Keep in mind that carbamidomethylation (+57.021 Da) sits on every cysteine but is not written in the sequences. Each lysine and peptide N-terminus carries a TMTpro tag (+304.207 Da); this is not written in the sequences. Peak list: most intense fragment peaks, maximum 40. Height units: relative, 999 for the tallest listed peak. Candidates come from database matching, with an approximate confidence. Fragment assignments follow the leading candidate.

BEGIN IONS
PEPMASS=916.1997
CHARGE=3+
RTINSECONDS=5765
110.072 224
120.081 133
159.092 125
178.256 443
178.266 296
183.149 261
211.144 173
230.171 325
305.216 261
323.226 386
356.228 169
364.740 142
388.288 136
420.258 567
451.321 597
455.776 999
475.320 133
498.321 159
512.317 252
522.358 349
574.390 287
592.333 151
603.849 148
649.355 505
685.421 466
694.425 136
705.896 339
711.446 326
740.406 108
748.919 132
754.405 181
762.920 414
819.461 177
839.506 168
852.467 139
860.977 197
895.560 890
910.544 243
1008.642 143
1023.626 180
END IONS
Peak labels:
  455.776 b6++
  895.560 y5
  451.321 y1
  420.258 b5++
  649.355 b9++
  685.421 y3
  762.920 b11++
  522.358 y2
  705.896 b10++
  711.446 b4
  574.390 b3
  305.216 tag ion
  183.149 int. LP-CO
  512.317 b7++
  910.544 b6
  110.072 immonium H
  860.977 b13-H2O++
  754.405 b11-NH3++
  1023.626 b7
  819.461 b12++
  211.144 int. LP
  356.228 b4++
  839.506 b5
  592.333 b8++
  1008.642 y6
  475.320 b2
Sequence: GLVHQAICNLNITLPIYAK, 90%
Chemical formula: C113[13C]14H210N28[15N]4O32S | Error: -3.2 ppm | Share of listed intensity explained: 76% | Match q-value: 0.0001 | Residues the ladder does not order: G1-L2, P15-I16

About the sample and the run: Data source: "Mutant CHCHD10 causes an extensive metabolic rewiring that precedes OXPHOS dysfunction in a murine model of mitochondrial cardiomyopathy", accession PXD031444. The sample is from Mus musculus. The sample: material: heart. For digestion, trypsin was used. Instrument used: Orbitrap Fusion Lumos. Fragmentation used: HCD.